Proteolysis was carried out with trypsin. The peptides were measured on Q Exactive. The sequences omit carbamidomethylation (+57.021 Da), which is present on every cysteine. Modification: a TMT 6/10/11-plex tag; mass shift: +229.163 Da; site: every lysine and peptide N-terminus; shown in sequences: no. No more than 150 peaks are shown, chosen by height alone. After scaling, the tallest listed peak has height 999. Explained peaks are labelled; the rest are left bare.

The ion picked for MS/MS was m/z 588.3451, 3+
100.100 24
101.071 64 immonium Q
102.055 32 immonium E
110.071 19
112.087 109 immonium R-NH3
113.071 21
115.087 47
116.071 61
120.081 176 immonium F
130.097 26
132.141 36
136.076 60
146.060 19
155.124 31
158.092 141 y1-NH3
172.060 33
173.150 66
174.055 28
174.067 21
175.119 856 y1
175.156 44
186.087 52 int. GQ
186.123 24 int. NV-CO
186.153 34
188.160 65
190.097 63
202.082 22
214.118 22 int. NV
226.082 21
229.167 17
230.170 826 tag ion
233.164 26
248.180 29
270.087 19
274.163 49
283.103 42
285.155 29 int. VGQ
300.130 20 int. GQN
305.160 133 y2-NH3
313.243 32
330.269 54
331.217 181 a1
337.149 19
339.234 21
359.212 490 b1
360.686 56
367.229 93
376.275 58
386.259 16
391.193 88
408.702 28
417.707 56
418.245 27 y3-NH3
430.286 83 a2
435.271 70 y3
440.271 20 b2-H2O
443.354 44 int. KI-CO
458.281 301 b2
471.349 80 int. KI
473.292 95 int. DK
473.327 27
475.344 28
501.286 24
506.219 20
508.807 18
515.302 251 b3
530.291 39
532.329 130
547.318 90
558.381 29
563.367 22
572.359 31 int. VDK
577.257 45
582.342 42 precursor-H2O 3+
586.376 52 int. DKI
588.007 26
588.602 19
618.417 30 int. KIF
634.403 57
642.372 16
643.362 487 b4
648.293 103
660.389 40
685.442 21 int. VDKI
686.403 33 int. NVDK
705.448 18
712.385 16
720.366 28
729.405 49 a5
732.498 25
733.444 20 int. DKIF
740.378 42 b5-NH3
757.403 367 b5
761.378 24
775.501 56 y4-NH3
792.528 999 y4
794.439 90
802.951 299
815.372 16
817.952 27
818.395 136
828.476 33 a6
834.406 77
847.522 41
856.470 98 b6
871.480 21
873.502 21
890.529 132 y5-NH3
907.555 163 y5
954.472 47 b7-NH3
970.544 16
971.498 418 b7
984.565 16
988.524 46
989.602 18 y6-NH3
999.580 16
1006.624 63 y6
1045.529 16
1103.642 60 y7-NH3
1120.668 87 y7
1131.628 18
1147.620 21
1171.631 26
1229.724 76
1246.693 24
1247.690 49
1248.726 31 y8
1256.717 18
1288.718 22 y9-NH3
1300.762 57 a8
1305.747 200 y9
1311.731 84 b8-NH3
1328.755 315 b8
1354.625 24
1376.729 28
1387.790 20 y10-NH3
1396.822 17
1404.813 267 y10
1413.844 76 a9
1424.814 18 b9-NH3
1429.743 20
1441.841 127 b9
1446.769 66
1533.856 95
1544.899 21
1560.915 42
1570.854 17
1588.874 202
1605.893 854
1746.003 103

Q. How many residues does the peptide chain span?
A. A total of 11 residues.

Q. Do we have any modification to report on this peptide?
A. Nope.

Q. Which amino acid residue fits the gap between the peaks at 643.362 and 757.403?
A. Spacing 114.041 -> asparagine (N), residue mass 114.043.

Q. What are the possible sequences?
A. EVGQNVDKIFR
Posterior probability: 99%

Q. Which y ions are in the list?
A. y1, y3, y4, y5, y6, y7, y8, y9 and y10.